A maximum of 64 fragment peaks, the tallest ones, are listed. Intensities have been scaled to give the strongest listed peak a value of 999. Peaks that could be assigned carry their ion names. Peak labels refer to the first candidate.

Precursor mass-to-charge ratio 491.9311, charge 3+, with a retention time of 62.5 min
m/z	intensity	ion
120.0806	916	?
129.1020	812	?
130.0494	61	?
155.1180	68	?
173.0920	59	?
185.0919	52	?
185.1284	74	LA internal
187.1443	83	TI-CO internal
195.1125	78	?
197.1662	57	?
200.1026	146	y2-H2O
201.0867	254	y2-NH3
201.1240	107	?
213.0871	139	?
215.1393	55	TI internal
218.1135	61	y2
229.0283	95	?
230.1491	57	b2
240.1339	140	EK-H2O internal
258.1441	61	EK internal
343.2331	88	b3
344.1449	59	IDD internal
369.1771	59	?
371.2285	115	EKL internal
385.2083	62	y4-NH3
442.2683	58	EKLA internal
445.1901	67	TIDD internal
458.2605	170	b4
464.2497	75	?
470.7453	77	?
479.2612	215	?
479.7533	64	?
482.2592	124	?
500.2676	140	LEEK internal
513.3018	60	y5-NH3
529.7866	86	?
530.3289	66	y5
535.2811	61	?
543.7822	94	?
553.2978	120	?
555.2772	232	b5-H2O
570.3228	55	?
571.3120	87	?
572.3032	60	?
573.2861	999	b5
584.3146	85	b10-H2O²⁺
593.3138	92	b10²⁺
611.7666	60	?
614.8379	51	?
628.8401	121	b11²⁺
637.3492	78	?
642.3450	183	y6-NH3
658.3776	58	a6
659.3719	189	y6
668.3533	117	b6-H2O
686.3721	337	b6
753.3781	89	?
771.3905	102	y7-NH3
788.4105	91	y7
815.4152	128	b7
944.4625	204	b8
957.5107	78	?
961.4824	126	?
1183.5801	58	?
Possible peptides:
1. KTIDDLEEKLAQA, 99%
Theoretical neutral mass: 1472.7722 Da
Precursor error: -0.5 ppm
Bonds covered: 9 of 12
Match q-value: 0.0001
Source protein: Tropomyosin alpha-4 chain (TPM4, P67936)
Location: 215-227
Precursor neutral mass: 1472.771 Da

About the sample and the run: The analysed material came from Homo sapiens. Sample conditions: material: frontal cortex; clinical group: Alzheimer's disease. The peptides come from proteins digested with Lys-N. The peptide ions were fragmented by HCD; the mass spectrometer was Orbitrap Eclipse.